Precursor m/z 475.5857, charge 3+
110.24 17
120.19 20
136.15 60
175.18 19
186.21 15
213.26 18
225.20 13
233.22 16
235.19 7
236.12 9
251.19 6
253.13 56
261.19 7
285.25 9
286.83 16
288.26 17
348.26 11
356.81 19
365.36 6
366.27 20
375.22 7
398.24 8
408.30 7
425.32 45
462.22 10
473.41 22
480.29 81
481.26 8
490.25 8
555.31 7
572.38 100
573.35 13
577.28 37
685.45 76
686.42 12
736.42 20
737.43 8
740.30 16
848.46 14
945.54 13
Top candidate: DHINPYLFHLR [firm, 99%]
Mods: none | Chemical formula: C67H97N19O16 | Precursor error: -0.6 ppm | Share of listed intensity explained: 83% | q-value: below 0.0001 | Source protein: Uncharacterized protein (SPN3US_0030, G5DEC3) | Residues: 477-487 | Taxon: Salmonella phage | Precursor neutral mass: 1423.735 Da | Order taken from the database: D1-H2
Peak identities: y1 175.18 | y2 288.26 | y3 425.32 | y3^2 213.26 | y4 572.38 | y4^2 286.83 | y5 685.45 | y6 848.46 | y7 945.54 | y7^2 473.41 | b2 253.13 | b3 366.27 | b4 480.29 | b5 577.28 | b6 740.30 | y3-NH3 408.30 | y4-NH3 555.31 | b2-H2O 235.19 | b4-H2O 462.22 | a2 225.20 | imm H 110.24 | imm F 120.19 | imm Y 136.15 | b4 M+1 481.26 | y4 M+1 573.35 | y5 M+1 686.42

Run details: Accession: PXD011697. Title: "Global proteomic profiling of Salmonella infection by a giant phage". The sample was prepared from Salmonella phage SPN3US. Sample details: material: cells; medium: M9CA medium with glucose. The protease used was trypsin. Spectra were acquired on Orbitrap Fusion Lumos. Fragment masses are of low resolution, good to about 0.5 m/z.